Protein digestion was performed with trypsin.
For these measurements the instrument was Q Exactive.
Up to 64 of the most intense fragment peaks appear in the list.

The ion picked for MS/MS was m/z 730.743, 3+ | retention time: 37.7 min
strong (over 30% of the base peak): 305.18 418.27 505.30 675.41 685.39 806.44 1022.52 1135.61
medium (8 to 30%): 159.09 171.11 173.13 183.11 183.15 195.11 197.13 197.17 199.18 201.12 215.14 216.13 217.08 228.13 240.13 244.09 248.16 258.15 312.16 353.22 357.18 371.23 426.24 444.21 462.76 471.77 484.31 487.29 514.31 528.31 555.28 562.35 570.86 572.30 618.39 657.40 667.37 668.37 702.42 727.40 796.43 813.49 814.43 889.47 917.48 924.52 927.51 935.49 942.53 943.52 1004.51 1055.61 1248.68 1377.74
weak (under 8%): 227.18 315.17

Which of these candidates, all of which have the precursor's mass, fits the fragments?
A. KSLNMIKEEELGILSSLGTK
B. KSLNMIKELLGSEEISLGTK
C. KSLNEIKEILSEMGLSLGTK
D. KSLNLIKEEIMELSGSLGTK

KSLNEIKEILSEMGLSLGTK (C). The b and y ion matches total 6 for A, 7 for B, 21 for C and 10 for D.

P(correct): 0.99
Peak identities:
248.16	y2 +TK
305.18	y3 +G
418.27	y4 +L
505.30	y5 +S
618.39	y6 +L
675.41	y7 +G
806.44	y8 +M
935.49	y9 +E
1022.52	y10 +S
1135.61	y11 +L
1248.68	y12 +I
1377.74	y13 +E
216.13	b2 +KS
572.30	b5 +LNE
685.39	b6 +I
813.49	b7 +K
942.53	b8 +E
471.77	b8²⁺
1055.61	b9 +I
528.31	b9²⁺
943.52	b17²⁺
201.12	y4-NH3²⁺
487.29	y5-H2O
657.40	y7-H2O
917.48	y9-H2O
1004.51	y10-H2O
555.28	b5-NH3
667.37	b6-H2O
668.37	b6-NH3
924.52	b8-H2O
462.76	b8-H2O²⁺
171.11	int. GL
199.18	int. IL-CO
217.08	int. SE
227.18	int. IL
228.13	int. LN
240.13	int. KE-H2O
244.09	int. NE
258.15	int. KE
315.17	int. SLN
353.22	int. EIK-H2O
357.18	int. LNE
371.23	int. EIK
444.21	int. SLNE
484.31	int. IKEI